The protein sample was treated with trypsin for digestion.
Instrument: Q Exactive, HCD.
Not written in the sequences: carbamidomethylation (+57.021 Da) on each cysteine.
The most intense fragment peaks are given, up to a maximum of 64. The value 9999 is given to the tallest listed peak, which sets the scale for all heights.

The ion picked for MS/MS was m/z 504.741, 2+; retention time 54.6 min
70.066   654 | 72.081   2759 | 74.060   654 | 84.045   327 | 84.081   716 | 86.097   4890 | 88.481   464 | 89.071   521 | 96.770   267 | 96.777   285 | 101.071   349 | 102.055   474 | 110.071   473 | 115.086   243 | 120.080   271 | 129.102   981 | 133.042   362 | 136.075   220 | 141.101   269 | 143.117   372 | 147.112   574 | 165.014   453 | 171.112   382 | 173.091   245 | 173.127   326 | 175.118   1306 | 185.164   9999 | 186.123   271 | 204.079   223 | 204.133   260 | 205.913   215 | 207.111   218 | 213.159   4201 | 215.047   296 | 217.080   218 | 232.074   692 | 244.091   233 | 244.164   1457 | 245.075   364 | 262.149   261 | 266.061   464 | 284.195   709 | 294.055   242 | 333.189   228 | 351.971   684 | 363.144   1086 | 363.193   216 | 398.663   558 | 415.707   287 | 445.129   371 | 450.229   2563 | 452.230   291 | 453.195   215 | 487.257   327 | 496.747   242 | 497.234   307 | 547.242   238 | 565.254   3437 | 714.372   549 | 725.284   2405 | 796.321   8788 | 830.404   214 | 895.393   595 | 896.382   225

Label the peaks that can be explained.
175.118: y1 +R, 262.149: y2 +S, 363.193: y3 +T, 450.229: y4 +S, 565.254: y5 +N[+0.9840], 725.284: y6 +C, 363.144: y6^2, 796.321: y7 +A, 398.663: y7^2, 895.393: y8 +V, 213.159: b2 +LV, 284.195: b3 +A, 547.242: y5-18, 185.164: a2, 143.117: int(VA-28), 171.112: int(VA), 204.079: int(AC-28), 232.074: int(AC), 72.081: Imm-V, 74.060: Imm-T, 86.097: Imm-L/I, 133.042: Imm-C(cam)

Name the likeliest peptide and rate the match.
LVACN[+0.9840]STSR
Posterior probability: 99%

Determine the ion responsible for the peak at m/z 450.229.
m/z: 450.229 | Ion: y4 | Description: the last 4 residues (STSR), charge 1+